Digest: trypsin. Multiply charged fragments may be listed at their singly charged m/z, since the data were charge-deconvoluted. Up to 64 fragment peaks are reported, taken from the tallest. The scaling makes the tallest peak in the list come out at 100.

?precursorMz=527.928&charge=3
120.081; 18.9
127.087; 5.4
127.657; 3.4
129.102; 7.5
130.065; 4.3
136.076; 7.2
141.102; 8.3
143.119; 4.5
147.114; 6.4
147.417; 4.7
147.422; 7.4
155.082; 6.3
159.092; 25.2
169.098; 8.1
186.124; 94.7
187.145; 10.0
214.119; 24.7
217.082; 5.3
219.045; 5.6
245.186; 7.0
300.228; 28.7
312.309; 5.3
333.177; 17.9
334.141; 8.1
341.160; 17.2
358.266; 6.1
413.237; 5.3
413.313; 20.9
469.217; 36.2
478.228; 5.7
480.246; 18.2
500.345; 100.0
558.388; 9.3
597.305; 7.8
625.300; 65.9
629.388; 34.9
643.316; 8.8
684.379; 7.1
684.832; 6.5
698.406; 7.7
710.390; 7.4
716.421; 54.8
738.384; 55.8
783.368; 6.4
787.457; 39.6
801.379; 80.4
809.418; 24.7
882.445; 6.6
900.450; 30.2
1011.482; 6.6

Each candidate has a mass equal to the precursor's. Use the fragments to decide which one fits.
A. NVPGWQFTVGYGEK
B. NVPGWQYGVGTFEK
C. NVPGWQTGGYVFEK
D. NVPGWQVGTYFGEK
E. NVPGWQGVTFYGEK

D, i.e. NVPGWQVGTYFGEK.

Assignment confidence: confident
Marked peaks:
| m/z | ion |
|---|---|
| 120.081 | immonium F |
| 127.087 | internal-PG-CO |
| 129.102 | y1-H2O |
| 130.065 | y2-NH3^2 |
| 136.076 | immonium Y |
| 147.114 | y1 |
| 155.082 | internal-PG |
| 159.092 | immonium W |
| 186.124 | a2 |
| 214.119 | b2 |
| 333.177 | y3 |
| 334.141 | internal-FGE |
| 341.160 | internal-PGW |
| 469.217 | internal-PGWQ |
| 480.246 | y4 |
| 625.300 | y5-H2O |
| 643.316 | y5 |
| 684.832 | y12^2 |
| 783.368 | y7-H2O |
| 801.379 | y7 |
| 882.445 | y8-H2O |
| 900.450 | y8 |
| 1011.482 | y9-NH3 |